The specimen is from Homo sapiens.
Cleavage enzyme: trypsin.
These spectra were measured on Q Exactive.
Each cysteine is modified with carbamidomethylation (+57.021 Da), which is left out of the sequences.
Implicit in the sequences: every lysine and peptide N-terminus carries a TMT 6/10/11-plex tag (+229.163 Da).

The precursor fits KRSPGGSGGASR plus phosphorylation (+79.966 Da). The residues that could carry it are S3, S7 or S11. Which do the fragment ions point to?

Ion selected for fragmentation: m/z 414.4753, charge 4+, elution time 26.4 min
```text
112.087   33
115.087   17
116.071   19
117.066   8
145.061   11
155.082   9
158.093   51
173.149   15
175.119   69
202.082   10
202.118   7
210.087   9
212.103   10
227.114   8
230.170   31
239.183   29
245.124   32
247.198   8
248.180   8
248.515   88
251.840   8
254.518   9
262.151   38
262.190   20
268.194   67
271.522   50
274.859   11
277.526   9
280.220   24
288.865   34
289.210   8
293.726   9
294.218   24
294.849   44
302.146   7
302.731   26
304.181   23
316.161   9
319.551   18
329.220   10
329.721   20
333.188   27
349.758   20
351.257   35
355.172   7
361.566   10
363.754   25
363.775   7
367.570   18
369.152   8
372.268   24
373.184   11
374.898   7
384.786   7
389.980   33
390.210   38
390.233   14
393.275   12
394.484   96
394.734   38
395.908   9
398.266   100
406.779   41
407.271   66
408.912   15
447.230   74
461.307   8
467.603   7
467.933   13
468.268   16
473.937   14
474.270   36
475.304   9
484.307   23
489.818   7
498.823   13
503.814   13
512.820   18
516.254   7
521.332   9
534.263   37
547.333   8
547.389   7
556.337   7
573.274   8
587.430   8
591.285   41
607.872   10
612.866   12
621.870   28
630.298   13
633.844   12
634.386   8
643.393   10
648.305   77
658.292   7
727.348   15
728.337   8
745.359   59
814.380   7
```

y7 at 591.285, y8 at 648.305 and y9 at 745.359 can be matched with the modification on S3, but not with it on S7. A modification at S3 accounts for y5 at 447.230, y8 at 648.305 and y9 at 745.359, whereas one at S11 does not. It sits on S3: KRS[Phospho]PGGSGGASR.

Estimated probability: 99%
Peak assignments: b2^3+ at 248.52, y8 at 648.31, y5 at 447.23, y1 at 175.12, y9 at 745.36, y1-NH3 at 158.09, b3-H3PO4^2+ at 406.78, y7 at 591.29, y4 at 390.21, y2 at 262.15, y6 at 534.26, parent-H3PO4^4+ at 389.98, Imm-R-NH3 at 112.09, y2-NH3 at 245.12, cleaved tag at 230.17, y3 at 333.19, b2-NH3^2+ at 363.75, b1^2+ at 294.22, b2^2+ at 372.27, b3^3+ at 304.18, y9-H2O at 727.35, parent-H3PO4^4+ isotope at 390.23, y8-H2O at 630.30, b9-H3PO4^2+ at 612.87, y9^2+ at 373.18, internal GGS at 202.08, internal PGG at 212.10, y3-NH3 at 316.16, b1 at 587.43, y9-NH3 at 728.34, y7-H2O at 573.27, y10-H3PO4 at 814.38, y6-H2O at 516.25